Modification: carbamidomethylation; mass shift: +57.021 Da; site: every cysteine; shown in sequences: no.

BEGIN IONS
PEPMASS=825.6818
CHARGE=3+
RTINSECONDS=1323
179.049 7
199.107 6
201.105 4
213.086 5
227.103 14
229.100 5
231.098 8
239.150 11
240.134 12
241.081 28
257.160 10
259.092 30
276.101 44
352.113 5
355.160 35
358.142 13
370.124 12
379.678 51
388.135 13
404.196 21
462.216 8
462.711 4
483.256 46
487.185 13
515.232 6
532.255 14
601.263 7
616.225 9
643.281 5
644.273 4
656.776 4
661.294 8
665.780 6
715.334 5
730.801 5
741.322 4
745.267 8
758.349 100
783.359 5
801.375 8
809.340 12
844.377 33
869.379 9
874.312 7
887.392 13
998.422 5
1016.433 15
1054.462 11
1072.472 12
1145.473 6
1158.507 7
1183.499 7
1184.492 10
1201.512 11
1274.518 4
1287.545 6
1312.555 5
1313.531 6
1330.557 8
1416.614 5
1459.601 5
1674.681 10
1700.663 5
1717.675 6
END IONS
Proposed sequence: (carb)-EEKREEPMEEEEEPEQKPC
Assignment confidence: likely
Alternative assignments: EEK(carb)REEPMEEEEEPEQKPC [unlikely]
The peaks do not settle the modification site.
Protein match: RNA-binding protein 25 (RBM25, P49756)
Observed mass: 2474.024 Da
Identified fragments for the leading candidate: 179.049: y1, 199.107: internal EP-CO, 201.105: internal PM-CO, 227.103: internal EP, 229.100: internal PM, 231.098: internal EE-CO, 241.081: internal EE-H2O, 257.160: internal QK, 259.092: internal EE, 276.101: y2, 355.160: internal PEQ, 358.142: internal EPM, 370.124: internal EEE-H2O, 379.678: y6^2, 388.135: internal EEE, 404.196: y3, 462.216: b7-H2O^2, 483.256: internal PEQK, 487.185: internal EEPM, 515.232: y4-NH3, 532.255: y4, 601.263: b9^2, 616.225: internal PMEEE, 643.281: y5-H2O, 644.273: y5-NH3, 656.776: b10-H2O^2, 661.294: y5, 665.780: b10^2, 715.334: b5, 741.322: y6-NH3, 745.267: internal PMEEEE, 758.349: y6, 844.377: b6, 869.379: y7-H2O, 887.392: y7, 998.422: y8-H2O, 1016.433: y8, 1054.462: b8-H2O, 1072.472: b8, 1145.473: y9, 1183.499: b9-H2O, 1184.492: b9-NH3, 1201.512: b9, 1274.518: y10, 1312.555: b10-H2O, 1313.531: b10-NH3, 1330.557: b10, 1459.601: b11, 1700.663: b13-NH3, 1717.675: b13

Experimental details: Sample origin: Homo sapiens. Experimental condition: strain: LoVo. How were the ions fragmented? By HCD.